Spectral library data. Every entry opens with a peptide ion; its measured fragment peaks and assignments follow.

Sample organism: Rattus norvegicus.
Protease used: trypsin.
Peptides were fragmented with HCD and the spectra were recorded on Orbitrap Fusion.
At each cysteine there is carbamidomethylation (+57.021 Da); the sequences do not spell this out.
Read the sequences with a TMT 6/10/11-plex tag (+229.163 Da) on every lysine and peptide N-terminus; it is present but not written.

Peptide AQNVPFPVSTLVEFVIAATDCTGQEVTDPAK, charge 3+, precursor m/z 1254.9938
```text
1) 120.08=4 (Imm-F)
2) 169.13=12 (int. VP-CO)
3) 171.08=2
4) 181.60=5
5) 185.16=3 (int. LV-CO)
6) 197.13=7 (int. VP)
7) 213.16=3 (int. LV)
8) 217.13=4 (int. PF-CO)
9) 229.12=4 (int. VE)
10) 230.17=15 (cleaved tag)
11) 245.13=5 (int. PF)
12) 249.12=2 (int. EF-CO)
13) 266.15=10 (int. PVS-H2O)
14) 270.11=2
15) 277.12=3 (int. EF)
16) 284.16=11 (int. PVS)
17) 286.10=2
18) 301.21=4 (b(1))
19) 307.70=4
20) 321.69=7
21) 349.19=13
22) 367.20=8
23) 370.22=11
24) 376.19=4 (int. VEF)
25) 376.28=28 (y(1))
26) 413.26=3
27) 429.27=5 (b(2))
28) 441.25=9 (int. VPFP)
29) 443.75=9
30) 447.31=6 (y(2))
31) 480.28=3
32) 492.28=19
33) 498.29=2 (int. PVSTL)
34) 515.32=7 (a(3))
35) 526.36=3 (y(3)-H2O)
36) 527.82=2
37) 541.82=29
38) 543.31=34 (b(3))
39) 543.36=4
40) 544.37=100 (y(3))
41) 593.31=3
42) 611.32=3
43) 614.38=21 (a(4))
44) 617.84=11
45) 626.85=7
46) 641.38=4
47) 642.38=77 (b(4))
48) 659.39=7 (y(4))
49) 683.39=13
50) 692.40=3
51) 726.41=3
52) 739.43=4 (b(5))
53) 760.44=10 (y(5))
54) 858.51=9 (a(6))
55) 869.48=2 (b(6)-NH3)
56) 885.50=4
57) 886.50=76 (b(6))
58) 988.55=4 (y(7))
59) 1054.62=3 (a(8))
60) 1082.62=14 (b(8))
61) 1169.66=4 (b(9))
62) 1252.69=5 (b(10)-H2O)
63) 1270.70=4 (b(10))
64) 1383.79=3 (b(11))
```
How sure: 0.99